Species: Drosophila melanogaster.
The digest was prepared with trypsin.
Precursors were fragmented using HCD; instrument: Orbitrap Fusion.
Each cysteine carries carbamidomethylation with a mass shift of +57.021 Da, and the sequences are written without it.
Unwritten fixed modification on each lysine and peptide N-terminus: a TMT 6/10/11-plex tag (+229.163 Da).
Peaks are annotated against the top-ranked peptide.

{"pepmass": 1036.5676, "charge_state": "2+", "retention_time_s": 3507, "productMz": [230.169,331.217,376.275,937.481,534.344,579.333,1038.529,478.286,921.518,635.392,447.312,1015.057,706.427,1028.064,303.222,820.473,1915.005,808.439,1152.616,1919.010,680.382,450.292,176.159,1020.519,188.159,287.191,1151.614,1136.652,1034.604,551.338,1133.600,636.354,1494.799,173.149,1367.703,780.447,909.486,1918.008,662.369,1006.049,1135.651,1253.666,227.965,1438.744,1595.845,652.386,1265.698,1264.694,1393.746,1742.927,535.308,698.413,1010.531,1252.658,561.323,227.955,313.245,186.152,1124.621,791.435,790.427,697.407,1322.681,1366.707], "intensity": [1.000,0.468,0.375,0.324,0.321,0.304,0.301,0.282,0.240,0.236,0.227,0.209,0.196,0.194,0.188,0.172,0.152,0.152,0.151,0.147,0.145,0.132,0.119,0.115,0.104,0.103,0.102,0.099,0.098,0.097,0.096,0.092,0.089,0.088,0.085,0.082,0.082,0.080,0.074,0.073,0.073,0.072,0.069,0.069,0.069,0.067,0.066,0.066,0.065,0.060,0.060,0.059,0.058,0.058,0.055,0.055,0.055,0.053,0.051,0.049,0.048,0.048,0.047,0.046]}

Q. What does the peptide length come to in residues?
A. 15 residues in total.

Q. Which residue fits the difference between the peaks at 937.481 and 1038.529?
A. The interval measures 101.048 and matches threonine (T), residue mass 101.048.

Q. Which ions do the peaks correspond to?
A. 230.169: intact tag, 303.222: a1, 331.217: b1, 376.275: y1, 447.312: y2, 450.292: a2, 478.286: b2, 534.344: y3, 551.338: a3, 561.323: b3-H2O, 579.333: b3, 635.392: y4, 652.386: a4, 662.369: b4-H2O, 680.382: b4, 706.427: y5, 780.447: a5, 790.427: b5-H2O, 791.435: b5-H2O isotope, 808.439: b5, 820.473: y6, 909.486: a6, 921.518: y7, 937.481: b6, 1010.531: a7, 1020.519: b7-H2O, 1034.604: y8, 1038.529: b7, 1133.600: b8-H2O, 1135.651: y9, 1136.652: y9 isotope, 1151.614: b8, 1252.658: b9, 1253.666: b9 isotope, 1264.694: y10, 1265.698: y10 isotope, 1366.707: b10

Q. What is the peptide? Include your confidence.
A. TFTTQETITNATSAK, probability 99%

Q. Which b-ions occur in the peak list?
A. b1, b2, b3, b4, b5, b6, b7, b8, b9 and b10.

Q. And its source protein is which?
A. Glucose-6-phosphate isomerase (Pgi, P52029), residues 216 to 230.